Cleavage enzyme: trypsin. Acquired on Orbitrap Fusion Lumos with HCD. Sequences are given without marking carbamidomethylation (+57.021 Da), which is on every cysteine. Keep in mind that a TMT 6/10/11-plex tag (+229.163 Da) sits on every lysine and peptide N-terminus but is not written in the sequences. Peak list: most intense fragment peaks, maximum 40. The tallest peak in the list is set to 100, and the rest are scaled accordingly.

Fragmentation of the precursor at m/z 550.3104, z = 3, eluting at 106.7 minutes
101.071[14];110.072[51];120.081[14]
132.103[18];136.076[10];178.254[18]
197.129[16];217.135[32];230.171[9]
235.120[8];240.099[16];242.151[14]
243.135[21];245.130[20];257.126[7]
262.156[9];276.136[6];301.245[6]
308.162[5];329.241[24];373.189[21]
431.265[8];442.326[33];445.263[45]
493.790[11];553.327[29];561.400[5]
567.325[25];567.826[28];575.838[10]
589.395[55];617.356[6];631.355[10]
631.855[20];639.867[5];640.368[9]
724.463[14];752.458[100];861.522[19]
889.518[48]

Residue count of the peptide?
Its length is 11 residues.

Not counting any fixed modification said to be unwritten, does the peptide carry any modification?
No, none.

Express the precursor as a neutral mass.
1647.909 Da, the result of (m/z minus 1.00728) times 3.

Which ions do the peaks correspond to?
132.10 is y1 +L, 329.24 is b1 +V, 442.33 is b2 +L, 589.40 is b3 +F, 752.46 is b4 +Y, 889.52 is b5 +H, 445.26 is b5^2, 493.79 is b6^2 +P, 567.33 is b7^2 +F, 631.36 is b8^2 +Q, 242.15 is y2-H2O, 243.14 is y2-NH3, 301.25 is a1, 561.40 is a3, 724.46 is a4, 861.52 is a5, 217.14 is internal-PF-CO, 235.12 is internal-HP, 245.13 is internal-PF, 257.13 is internal-QQ, 276.14 is internal-FQ, 373.19 is internal-PFQ, 101.07 is Imm-Q, 110.07 is Imm-H, 120.08 is Imm-F, 136.08 is Imm-Y, 230.17 is cleaved tag, 567.83 is b7^2 13C

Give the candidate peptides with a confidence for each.
VLFYHPFQQQL, 99%

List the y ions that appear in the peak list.
y1.

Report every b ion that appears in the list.
b1, b2, b3, b4, b5, b6, b7 and b8.

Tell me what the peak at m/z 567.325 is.
m/z 567.325 is assigned as b7^2, that is, the first 7 residues (VLFYHPF), charge 2+.